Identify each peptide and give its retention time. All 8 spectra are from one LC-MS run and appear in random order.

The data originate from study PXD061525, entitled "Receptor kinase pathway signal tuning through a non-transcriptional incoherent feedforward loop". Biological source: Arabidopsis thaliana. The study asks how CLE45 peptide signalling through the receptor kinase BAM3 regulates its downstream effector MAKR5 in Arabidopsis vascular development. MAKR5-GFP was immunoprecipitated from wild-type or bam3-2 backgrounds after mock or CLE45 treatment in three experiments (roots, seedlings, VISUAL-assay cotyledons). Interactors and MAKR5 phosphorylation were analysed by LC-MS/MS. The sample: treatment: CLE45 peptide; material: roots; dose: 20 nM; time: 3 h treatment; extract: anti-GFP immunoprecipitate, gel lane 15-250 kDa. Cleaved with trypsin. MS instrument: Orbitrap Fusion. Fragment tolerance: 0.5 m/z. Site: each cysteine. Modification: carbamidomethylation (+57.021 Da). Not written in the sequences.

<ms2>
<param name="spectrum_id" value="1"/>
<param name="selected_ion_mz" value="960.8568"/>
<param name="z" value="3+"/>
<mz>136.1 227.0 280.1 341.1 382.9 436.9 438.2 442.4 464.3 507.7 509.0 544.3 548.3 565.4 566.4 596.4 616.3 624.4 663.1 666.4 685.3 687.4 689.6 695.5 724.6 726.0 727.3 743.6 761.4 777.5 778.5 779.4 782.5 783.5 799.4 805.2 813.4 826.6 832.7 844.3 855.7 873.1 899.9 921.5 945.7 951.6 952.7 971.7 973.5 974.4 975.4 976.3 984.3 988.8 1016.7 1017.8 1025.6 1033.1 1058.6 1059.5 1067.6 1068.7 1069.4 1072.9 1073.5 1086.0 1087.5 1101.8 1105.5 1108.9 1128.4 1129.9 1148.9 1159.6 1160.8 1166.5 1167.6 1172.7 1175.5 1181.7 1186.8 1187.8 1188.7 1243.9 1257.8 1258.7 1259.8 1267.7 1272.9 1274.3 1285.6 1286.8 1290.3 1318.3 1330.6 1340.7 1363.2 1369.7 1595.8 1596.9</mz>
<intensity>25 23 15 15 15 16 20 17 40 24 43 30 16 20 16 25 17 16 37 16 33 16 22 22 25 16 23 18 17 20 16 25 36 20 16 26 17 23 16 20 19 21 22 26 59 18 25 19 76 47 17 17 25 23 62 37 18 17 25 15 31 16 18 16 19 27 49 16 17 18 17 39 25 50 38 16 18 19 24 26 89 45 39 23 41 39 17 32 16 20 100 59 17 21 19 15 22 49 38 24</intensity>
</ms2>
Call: RVIVQVSYAIGVPEPLSVFVDSYGTGK (confidence 0.99)
Fragment assignments:
727.3,y7
826.6,y8
973.5,y9
1159.6,y11
1272.9,y12
1369.7,y13
685.3,y13 2+
1595.8,y15
596.4,b5
695.5,b6
782.5,b7
1016.7,b9
509.0,b9 2+
1129.9,b10
565.4,b10 2+
1186.8,b11
1285.6,b12
805.2,b15 2+
1267.7,b12-H2O
945.7,b8 or b18-H2O 2+
136.1,immonium Y
783.5,b7 iso1
974.4,y9 iso1
1017.8,b9 iso1
1160.8,y11 iso1
1187.8,b11 iso1
1286.8,b12 iso1
1596.9,y15 iso1
Retention time: 51.8 min

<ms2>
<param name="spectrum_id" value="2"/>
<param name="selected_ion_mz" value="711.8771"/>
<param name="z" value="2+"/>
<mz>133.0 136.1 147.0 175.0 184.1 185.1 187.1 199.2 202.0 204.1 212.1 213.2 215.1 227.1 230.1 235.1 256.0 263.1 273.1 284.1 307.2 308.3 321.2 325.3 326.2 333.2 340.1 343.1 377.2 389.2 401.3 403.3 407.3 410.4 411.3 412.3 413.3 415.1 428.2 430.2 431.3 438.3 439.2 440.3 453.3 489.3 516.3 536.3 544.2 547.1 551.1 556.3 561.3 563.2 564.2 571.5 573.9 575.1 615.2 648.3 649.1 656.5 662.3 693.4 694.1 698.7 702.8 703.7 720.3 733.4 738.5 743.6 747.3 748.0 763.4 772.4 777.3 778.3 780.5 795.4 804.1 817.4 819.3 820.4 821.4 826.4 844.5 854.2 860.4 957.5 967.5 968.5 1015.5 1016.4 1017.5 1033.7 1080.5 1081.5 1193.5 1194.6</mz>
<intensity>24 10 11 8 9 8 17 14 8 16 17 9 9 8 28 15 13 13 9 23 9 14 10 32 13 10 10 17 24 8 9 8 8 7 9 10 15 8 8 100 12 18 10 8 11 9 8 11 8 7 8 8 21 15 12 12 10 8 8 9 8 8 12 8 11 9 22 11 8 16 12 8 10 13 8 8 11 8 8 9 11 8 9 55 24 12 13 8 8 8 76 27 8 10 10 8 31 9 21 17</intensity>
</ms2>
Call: QTLLFSATMPWK (confidence 0.99)
Fragment assignments:
147.0,y1
333.2,y2
430.2,y3
561.3,y4
662.3,y5
733.4,y6
820.4,y7
967.5,y8
1080.5,y9
1193.5,y10
230.1,b2
343.1,b3
212.1,b2-H2O
325.3,b3-H2O
438.3,b4-H2O
844.5,b8-H2O
202.0,a2
428.2,a4
702.8,precursor-H2O 2+
431.3,y3 iso1
821.4,y7 iso1
968.5,y8 iso1
1081.5,y9 iso1
1194.6,y10 iso1
Retention time: 51.1 min

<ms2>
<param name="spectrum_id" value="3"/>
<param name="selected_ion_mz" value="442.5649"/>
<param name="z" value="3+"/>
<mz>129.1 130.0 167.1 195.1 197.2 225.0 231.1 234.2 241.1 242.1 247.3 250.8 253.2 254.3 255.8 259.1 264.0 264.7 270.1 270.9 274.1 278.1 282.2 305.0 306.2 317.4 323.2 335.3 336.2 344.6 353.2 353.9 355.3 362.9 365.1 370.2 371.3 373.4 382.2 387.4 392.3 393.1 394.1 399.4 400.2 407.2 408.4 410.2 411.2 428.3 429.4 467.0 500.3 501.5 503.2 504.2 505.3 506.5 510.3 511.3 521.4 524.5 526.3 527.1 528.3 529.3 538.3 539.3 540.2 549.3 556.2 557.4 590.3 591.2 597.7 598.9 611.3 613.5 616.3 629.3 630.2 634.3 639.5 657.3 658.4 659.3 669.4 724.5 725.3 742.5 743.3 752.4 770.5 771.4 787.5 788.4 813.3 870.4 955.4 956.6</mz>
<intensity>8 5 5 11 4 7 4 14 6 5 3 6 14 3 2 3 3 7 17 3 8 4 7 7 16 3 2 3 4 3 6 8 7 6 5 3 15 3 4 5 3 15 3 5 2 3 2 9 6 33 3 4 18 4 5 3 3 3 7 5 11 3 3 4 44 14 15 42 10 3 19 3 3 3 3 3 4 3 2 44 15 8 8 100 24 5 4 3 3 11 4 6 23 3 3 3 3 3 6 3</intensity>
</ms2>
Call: LREEELQGHSK (confidence 0.99)
Fragment assignments:
234.2,y2
428.3,y4
556.2,y5
669.4,y6
528.3,b4
657.3,b5
770.5,b6
955.4,b8
129.1,y1-H2O
410.2,y4-H2O
539.3,y5-NH3
253.2,b2-NH3
382.2,b3-NH3
510.3,b4-H2O
500.3,a4
371.3,y3 or a3
429.4,y4 iso1
529.3,b4 iso1
540.2,y5-NH3 iso1
658.4,b5 iso1
771.4,b6 iso1
956.6,b8 iso1
Retention time: 26.0 min

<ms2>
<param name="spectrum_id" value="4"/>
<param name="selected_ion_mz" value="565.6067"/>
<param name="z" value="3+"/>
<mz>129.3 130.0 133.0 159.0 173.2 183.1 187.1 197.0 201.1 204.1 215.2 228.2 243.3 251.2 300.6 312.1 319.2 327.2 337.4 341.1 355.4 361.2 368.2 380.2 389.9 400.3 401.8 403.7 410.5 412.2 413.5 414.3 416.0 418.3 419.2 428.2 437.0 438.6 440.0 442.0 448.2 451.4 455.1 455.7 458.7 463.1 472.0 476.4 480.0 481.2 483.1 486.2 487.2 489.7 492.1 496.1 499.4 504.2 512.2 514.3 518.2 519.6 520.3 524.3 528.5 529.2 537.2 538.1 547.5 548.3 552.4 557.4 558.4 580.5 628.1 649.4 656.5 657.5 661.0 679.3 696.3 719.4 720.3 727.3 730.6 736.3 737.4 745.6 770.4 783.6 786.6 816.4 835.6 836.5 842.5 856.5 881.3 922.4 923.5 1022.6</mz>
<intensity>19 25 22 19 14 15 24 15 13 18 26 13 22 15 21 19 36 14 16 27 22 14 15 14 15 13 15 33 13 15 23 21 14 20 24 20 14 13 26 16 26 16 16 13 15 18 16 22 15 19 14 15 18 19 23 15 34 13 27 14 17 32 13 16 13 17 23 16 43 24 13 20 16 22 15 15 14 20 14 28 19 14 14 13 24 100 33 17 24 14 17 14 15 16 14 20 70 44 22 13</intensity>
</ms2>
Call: EILGTCVSVGCTVDGK (confidence 0.99)
Fragment assignments:
204.1,y2
319.2,y3
519.6,y5
679.3,y6
736.3,y7
835.6,y8
922.4,y9
783.6,y15 2+
514.3,b5
418.3,y4 or y8 2+
737.4,y7 iso1
923.5,y9 iso1
Retention time: 40.0 min

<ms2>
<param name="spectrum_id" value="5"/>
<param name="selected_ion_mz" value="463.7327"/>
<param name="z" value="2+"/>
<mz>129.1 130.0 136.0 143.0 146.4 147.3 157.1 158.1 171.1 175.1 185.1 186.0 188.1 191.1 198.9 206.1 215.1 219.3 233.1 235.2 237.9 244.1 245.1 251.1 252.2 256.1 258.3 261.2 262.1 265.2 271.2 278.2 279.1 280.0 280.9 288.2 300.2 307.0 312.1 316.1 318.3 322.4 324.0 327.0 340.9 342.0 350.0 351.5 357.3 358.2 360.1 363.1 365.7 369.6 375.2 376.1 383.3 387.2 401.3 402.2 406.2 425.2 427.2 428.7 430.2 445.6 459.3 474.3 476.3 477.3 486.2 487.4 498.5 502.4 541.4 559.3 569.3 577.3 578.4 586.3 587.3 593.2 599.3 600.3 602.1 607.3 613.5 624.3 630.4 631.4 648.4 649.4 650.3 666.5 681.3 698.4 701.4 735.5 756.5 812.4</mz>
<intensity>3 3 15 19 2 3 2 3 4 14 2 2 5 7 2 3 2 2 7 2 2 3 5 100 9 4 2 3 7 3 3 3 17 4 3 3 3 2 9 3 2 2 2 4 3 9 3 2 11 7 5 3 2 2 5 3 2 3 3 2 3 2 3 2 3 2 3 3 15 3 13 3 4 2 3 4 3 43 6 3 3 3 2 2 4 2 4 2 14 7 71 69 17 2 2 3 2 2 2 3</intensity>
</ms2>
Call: DYATTLSR (confidence 0.99)
Fragment assignments:
175.1,y1
262.1,y2
375.2,y3
476.3,y4
577.3,y5
648.4,y6
279.1,b2
157.1,y1-H2O
158.1,y1-NH3
245.1,y2-NH3
357.3,y3-H2O
459.3,y4-NH3
559.3,y5-H2O
630.4,y6-H2O
251.1,a2
136.0,immonium Y
477.3,y4 iso1
578.4,y5 iso1
631.4,y6-H2O iso1
Retention time: 30.7 min

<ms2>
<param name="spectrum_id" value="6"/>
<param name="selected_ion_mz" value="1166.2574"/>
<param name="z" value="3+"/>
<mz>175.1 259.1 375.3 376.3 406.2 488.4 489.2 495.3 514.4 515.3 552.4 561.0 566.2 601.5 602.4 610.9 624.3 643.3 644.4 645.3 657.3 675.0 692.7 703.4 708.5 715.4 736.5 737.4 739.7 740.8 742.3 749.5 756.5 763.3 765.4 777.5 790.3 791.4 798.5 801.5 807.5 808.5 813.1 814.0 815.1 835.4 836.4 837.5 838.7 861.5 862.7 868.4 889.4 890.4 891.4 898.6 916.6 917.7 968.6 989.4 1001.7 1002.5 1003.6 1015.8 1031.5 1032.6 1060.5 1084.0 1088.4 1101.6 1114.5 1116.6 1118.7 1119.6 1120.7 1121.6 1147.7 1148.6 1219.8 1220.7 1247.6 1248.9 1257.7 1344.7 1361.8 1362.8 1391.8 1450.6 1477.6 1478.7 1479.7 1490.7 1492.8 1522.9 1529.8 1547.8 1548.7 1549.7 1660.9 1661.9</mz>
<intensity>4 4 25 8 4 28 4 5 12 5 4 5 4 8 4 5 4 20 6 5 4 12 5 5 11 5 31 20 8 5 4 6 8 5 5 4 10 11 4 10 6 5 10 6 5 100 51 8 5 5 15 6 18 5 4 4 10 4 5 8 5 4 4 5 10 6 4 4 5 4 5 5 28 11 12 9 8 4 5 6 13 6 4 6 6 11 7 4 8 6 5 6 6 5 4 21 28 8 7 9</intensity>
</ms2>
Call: HVEEAGIVPGMVEEFVIIGENESDDSLLLSLR (confidence 0.99)
Fragment assignments:
175.1,y1
375.3,y3
488.4,y4
601.5,y5
801.5,y7
916.6,y8
1031.5,y9
1118.7,y10
1247.6,y11
624.3,y11 2+
1361.8,y12
1490.7,y13
1547.8,y14
1660.9,y15
566.2,b5
736.5,b7
835.4,b8
1120.7,b11
675.0,b13 2+
1477.6,b14
813.1,b15 2+
862.7,b16 2+
1661.9,b31 2+
898.6,y8-H2O
1101.6,y10-NH3
1529.8,y14-H2O
1116.6,b21-H2O 2+
708.5,a7
376.3,y3 iso1
602.4,y5 iso1
836.4,b8 iso1
917.7,y8 iso1
1032.6,y9 iso1
1119.6,y10 iso1
1121.6,b11 iso1
1478.7,b14 iso1
Retention time: 53.3 min

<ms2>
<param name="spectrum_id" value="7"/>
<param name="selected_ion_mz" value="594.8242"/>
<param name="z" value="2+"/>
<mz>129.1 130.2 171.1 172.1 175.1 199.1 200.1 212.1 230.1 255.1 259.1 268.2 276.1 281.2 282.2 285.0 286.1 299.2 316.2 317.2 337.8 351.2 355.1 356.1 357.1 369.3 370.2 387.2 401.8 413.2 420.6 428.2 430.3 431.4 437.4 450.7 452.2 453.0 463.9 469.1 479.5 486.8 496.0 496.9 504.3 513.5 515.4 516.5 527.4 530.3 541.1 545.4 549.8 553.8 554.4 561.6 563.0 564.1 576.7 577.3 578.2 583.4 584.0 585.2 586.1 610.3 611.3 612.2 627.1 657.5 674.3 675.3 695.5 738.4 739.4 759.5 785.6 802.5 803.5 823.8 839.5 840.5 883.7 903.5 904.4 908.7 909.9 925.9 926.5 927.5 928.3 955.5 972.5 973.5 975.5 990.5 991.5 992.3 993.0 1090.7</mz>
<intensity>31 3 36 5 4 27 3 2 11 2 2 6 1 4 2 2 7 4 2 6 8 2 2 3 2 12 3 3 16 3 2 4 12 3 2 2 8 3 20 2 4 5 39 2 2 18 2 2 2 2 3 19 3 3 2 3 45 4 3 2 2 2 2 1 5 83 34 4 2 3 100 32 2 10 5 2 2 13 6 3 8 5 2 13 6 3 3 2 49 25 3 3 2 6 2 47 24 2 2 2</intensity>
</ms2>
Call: VVSTKPM(+15.99)PGTR (confidence 0.99)
Fragment assignments:
175.1,y1
276.1,y2
430.3,y4
577.3,y5
674.3,y6
802.5,y7
401.8,y7 2+
903.5,y8
452.2,y8 2+
990.5,y9
496.0,y9 2+
545.4,y10 2+
199.1,b2
286.1,b3
387.2,b4
515.4,b5
759.5,b7
413.2,y4-NH3
972.5,y9-H2O
973.5,y9-NH3
268.2,b3-H2O
369.3,b4-H2O
839.5,b8-NH3
171.1,a2
431.4,y4 iso1
675.3,y6 iso1
803.5,y7 iso1
840.5,b8-NH3 iso1
904.4,y8 iso1
991.5,y9 iso1
Retention time: 25.8 min

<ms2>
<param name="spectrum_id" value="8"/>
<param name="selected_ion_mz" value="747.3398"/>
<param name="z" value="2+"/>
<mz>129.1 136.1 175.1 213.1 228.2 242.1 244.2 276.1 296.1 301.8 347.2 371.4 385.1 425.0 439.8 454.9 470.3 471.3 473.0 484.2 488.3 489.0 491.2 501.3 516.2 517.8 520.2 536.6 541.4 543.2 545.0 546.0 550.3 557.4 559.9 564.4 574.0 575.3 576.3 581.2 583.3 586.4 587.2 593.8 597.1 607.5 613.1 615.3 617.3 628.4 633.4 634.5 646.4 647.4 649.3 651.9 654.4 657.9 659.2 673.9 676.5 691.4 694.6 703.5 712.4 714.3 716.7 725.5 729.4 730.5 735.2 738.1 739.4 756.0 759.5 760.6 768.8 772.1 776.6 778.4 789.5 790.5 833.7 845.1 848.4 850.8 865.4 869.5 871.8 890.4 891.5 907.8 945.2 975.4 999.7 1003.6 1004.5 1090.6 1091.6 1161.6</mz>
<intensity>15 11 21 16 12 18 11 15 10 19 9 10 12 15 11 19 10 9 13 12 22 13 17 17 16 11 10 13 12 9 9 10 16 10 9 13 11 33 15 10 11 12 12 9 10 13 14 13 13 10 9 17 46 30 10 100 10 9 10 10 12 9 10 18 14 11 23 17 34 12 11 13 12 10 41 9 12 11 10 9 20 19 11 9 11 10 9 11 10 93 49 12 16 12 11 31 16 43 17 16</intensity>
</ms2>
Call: GCDASIMIASPSER (confidence 0.99)
Fragment assignments:
175.1,y1
488.3,y4
575.3,y5
646.4,y6
759.5,y7
890.4,y8
1003.6,y9
1090.6,y10
1161.6,y11
491.2,b5
848.4,b8
760.6,y7 iso1
891.5,y8 iso1
1004.5,y9 iso1
1091.6,y10 iso1
Retention time: 37.3 min